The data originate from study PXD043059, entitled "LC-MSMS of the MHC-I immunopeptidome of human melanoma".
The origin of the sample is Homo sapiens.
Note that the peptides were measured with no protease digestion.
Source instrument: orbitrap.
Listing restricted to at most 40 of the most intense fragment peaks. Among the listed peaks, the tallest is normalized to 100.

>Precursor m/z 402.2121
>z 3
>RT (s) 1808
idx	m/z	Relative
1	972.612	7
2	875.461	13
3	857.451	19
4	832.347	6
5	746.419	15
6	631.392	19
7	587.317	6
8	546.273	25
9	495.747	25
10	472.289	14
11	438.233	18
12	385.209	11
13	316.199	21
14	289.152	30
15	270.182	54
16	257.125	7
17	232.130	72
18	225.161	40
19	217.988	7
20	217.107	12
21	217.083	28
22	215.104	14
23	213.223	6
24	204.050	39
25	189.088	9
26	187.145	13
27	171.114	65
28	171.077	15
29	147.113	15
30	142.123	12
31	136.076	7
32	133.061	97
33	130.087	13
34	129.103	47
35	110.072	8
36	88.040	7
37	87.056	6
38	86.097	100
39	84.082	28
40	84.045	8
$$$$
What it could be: {"LTDEDTRNLK": 0.99}
Calculated mass: 1203.6095 Da
Share of listed intensity explained: 41%
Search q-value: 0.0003
Protein: Protein OS-9 (OS9, Q13438)
Residues: 610-619
Assignments: 84.045 is Imm-E-H2O, 84.082 is Imm-K-NH3, 86.097 is Imm-L/I, 87.056 is Imm-N, 88.040 is Imm-D, 129.103 is y1-H2O, 130.087 is y1-NH3, 147.113 is y1, 187.145 is a2, 316.199 is y5++, 438.233 is y7++, 495.747 is y8++, 546.273 is y9++, 631.392 is y5, 746.419 is y6, 857.451 is y7-H2O, 875.461 is y7